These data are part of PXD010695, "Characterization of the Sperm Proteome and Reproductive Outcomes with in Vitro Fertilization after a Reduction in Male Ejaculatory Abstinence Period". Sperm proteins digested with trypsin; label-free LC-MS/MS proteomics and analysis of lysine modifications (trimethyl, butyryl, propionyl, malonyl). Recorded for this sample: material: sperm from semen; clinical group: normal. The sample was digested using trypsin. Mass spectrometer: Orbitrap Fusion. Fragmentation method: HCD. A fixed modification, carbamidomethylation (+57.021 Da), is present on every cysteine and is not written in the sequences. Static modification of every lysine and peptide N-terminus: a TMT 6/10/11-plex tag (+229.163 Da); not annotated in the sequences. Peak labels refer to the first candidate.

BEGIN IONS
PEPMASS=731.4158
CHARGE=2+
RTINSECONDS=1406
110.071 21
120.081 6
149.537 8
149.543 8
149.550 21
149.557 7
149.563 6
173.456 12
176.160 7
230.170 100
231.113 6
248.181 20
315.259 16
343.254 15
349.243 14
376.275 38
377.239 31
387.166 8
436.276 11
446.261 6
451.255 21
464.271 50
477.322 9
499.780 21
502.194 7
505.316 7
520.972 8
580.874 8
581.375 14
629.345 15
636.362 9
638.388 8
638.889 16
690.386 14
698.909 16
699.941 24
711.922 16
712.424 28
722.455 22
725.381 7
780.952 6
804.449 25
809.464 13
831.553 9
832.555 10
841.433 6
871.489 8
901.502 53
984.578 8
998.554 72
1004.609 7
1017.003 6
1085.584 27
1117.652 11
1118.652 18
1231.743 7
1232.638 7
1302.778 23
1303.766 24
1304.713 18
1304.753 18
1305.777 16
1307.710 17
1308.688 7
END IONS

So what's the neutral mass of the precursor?
Taking the proton mass 1.00728 off the m/z and then multiplying by 2 gives 1460.817 Da.

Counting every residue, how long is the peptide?
9 amino acid residues.

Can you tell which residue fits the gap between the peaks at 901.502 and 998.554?
The peaks are 97.052 apart, matching proline (P) with residue mass 97.053.

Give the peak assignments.
- 376.28: y(1)+ +K
- 505.32: y(2)+ +E
- 636.36: y(3)+ +M
- 804.45: y(5)+ +PA
- 901.50: y(6)+ +P
- 451.26: y(6)++
- 998.55: y(7)+ +P
- 499.78: y(7)++
- 1085.58: y(8)+ +S
- 377.24: b(1)+ +F
- 464.27: b(2)+ +S
- 446.26: b(2)-H2O+
- 349.24: a(1)+
- 436.28: a(2)+
- 120.08: immonium F
- 230.17: tag ion

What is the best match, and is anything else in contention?
FSPPPAMEK [high, 99%]

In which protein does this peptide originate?
Pseudouridine-5'-phosphatase (PUDP, Q08623), residues 162 to 170.

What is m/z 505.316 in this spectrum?
The peak at m/z 505.316 is assigned to y(2)+, which represents the last 2 residues (EK), charge 1+.

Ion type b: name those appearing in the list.
b1 and b2.

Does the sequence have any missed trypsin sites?
No missed sites.